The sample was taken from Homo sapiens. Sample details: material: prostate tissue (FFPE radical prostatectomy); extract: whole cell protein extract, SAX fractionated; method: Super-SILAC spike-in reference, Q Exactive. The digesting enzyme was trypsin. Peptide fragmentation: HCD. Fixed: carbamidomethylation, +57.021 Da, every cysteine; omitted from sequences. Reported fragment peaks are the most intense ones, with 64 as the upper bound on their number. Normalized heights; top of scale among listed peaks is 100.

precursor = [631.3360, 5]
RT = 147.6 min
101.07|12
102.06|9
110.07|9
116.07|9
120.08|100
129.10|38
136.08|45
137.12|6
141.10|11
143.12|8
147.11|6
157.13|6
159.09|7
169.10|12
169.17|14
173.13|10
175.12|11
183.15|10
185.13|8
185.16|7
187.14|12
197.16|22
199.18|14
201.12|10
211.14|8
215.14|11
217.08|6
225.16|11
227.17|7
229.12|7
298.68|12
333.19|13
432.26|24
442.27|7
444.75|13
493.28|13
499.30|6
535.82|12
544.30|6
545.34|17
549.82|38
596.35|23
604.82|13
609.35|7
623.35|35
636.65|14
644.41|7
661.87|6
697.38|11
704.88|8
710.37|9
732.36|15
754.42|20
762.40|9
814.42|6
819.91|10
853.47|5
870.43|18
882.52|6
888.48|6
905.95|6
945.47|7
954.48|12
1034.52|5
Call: RKVLFEDPLFPATDDSLYYKGTPGPAVR
Probability: 0.99
Error: +3.0 ppm
Share of listed intensity explained: 58%
Bond coverage: 16 of 27
From protein: Calpain-5 (CAPN5, O15484)
Residues: 23-50
Species: Homo sapiens
Neutral mass: 3151.644 Da
Order taken from the database: R1-D7, S16-L17, G21-T22, P25-V27
What each peak is: {"120.08": "Imm-F", "136.08": "Imm-Y", "549.82": "b9++", "623.35": "b10++", "596.35": "y6", "754.42": "y8", "870.43": "y16++", "636.65": "y18+++", "444.75": "b7++", "604.82": "y11++", "493.28": "b8++", "954.48": "y18++", "298.68": "y6++", "169.10": "internal-PA", "141.10": "internal-PA-CO", "175.12": "y1", "201.12": "internal-SL", "183.15": "internal-PL-CO", "819.91": "y15++", "173.13": "internal-SL-CO", "762.40": "y14++", "102.06": "Imm-E", "211.14": "internal-PL", "704.88": "y13++", "945.47": "y18-H2O++", "442.27": "y4", "905.95": "y17++", "499.30": "y5", "882.52": "y9", "217.08": "internal-TD"}